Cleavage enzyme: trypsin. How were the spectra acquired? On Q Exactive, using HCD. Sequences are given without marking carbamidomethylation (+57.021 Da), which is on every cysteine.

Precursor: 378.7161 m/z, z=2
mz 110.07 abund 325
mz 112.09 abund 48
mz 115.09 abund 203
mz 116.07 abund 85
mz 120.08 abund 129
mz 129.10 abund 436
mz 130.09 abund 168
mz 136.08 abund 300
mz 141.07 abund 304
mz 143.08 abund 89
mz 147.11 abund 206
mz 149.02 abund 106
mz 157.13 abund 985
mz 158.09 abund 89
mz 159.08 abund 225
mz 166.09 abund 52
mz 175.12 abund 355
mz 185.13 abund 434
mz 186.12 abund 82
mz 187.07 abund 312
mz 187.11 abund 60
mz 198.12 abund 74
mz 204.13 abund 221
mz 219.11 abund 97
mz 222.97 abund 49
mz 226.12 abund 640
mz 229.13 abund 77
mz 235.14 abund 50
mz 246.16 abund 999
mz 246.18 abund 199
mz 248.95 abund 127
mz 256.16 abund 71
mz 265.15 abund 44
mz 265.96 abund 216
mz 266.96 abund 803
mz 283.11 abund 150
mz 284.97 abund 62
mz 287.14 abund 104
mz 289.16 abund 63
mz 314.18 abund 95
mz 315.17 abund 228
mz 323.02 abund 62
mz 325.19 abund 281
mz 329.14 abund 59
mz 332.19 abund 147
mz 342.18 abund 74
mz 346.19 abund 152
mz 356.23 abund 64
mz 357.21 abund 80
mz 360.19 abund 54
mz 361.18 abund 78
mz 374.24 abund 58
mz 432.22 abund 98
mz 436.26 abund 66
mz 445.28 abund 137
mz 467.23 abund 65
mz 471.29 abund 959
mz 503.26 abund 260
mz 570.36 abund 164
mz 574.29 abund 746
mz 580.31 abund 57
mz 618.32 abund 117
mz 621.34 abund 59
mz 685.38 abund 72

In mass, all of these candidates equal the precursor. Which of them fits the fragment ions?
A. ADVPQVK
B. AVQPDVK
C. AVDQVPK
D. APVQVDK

Candidate A.

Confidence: very high, 99%
Fragment annotation: 471.29: y4; 129.10: y1-H2O; 187.07: b2; 159.08: a2; 147.11: y1; 246.18: y2; 130.09: y1-NH3; 570.36: y5; 357.21: y3-NH3; 685.38: y6; 356.23: y3-H2O; 374.24: y3